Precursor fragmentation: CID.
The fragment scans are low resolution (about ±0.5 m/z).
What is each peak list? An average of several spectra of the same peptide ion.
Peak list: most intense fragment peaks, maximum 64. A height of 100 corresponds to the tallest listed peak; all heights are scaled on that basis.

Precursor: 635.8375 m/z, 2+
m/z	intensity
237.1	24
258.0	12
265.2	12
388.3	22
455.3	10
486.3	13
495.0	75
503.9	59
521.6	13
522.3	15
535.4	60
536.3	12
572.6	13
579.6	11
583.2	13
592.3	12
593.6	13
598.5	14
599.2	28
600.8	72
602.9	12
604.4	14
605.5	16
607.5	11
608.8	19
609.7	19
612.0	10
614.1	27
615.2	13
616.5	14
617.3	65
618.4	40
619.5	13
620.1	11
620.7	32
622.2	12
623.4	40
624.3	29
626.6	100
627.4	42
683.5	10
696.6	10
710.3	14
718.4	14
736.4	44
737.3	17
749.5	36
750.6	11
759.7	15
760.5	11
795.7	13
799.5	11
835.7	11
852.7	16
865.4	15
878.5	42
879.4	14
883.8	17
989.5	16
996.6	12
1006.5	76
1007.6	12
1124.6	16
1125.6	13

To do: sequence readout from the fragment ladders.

The precursor at m/z 635.8375, charge 2+, has a neutral mass of 1269.660 Da.

y series (read from the C-terminus; start 19.018, water plus a proton):
y ion 388.3: +369.3 = a gap, left open
y ion 535.4: +147.1 = F
y ion 749.5: +214.1 = a gap consistent with D + V, or L/I + T
y ion 878.5: +129.0 = E
y ion 1006.5: +128.0 = K/Q
From the final y ion to the full peptide (MH+): 264.2 = a gap consistent with T + Y

b-ion series, N-terminus onward, starting at 1.007 (a proton):
b2 265.2: +264.2 = a gap consistent with T + Y
b4 522.3: +257.1 = a gap consistent with A + W, or E + K/Q, or R + T
b6 736.4: +214.1 = a gap consistent with D + V, or L/I + T
b8 996.6: +260.2 = a gap consistent with E + M, or F + L/I, or L/I + M(+15.99), or P + Y
b9 1124.6: +128.0 = K/Q
Difference between MH+ less water and the last b ion: 128.1 = K/Q

From b 996.6, y 388.3 and the neutral mass: 113.2 = L/I

These singly charged ions give only part of the sequence: (264.2 Da)(K/Q)E(214.1 Da)FL(K/Q)(K/Q). L stands for leucine or isoleucine, which have the same mass.

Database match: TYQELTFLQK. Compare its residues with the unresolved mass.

264.2 = TY (calculated 264.111)
214.1 = LT (calculated 214.132)
The whole peptide comes to 1269.661 Da, against 1269.660 measured.

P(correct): 99%
Marked peaks: 388.3: y3, 535.4: y4, 749.5: y6, 878.5: y7, 1006.5: y8, 503.9: y8++, 265.2: b2, 522.3: b4, 736.4: b6, 996.6: b8, 1124.6: b9, 617.3: b5-H2O, 718.4: b6-H2O, 865.4: b7-H2O, 237.1: a2, 626.6: precursor-H2O++, 536.3: y4 isotope, 737.3: b6 isotope, 750.6: y6 isotope, 879.4: y7 isotope, 1007.6: y8 isotope, 1125.6: b9 isotope